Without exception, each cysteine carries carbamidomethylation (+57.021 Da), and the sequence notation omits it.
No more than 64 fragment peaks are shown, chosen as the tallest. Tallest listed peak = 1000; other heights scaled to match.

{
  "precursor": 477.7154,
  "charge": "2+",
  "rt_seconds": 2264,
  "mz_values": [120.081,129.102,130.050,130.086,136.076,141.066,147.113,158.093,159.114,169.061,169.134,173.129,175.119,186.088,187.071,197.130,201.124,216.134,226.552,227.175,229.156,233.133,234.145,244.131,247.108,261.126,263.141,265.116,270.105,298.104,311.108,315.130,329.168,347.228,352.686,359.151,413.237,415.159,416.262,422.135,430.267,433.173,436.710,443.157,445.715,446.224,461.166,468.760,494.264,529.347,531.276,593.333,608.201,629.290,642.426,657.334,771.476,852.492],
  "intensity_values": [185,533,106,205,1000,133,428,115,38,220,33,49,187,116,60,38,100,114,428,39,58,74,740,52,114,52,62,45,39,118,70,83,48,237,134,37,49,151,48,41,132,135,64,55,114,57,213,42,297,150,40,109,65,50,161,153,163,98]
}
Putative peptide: [Gln->pyro-Glu]-QGEYM[Oxidation]ISK
Match confidence: 99%
Formula: C41H63N9O15S
Mass error: -0.2 ppm
Explained intensity: 65%
Backbone bonds with an ion: 6 of 7
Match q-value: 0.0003
Protein: M42 family peptidase (CBS1_07220, A0AAE5XCM4)
Residues: 158-165
Species: Fervidobacterium changbaicum
Order taken from the database: Q1-G2
Peak identities:
129.102  y_1-H2O
130.086  y_1-NH3
136.076  imm(Y)
141.066  a_2
147.113  y_1
169.061  b_2
173.129  internal IS-CO
187.071  internal GE
201.124  internal IS
216.134  y_2-H2O
233.133  internal M[Oxidation]I-CO
234.145  y_2
261.126  internal M[Oxidation]I
270.105  a_3
298.104  b_3
311.108  internal YM[Oxidation]
329.168  y_5++
347.228  y_3
430.267  y_4-CH4SO
433.173  a_4
443.157  b_4-H2O
445.715  parent-CH4SO++
461.166  b_4
494.264  y_4
593.333  y_5-CH4SO
608.201  b_5
657.334  y_5

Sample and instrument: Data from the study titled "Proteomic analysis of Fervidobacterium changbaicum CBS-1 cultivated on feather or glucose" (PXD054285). The sample under study is from Fervidobacterium changbaicum. The sample: strain: CBS-1; genome: CP026721. The proteins were cleaved with trypsin. Mass spectrometer: Orbitrap Exploris 480.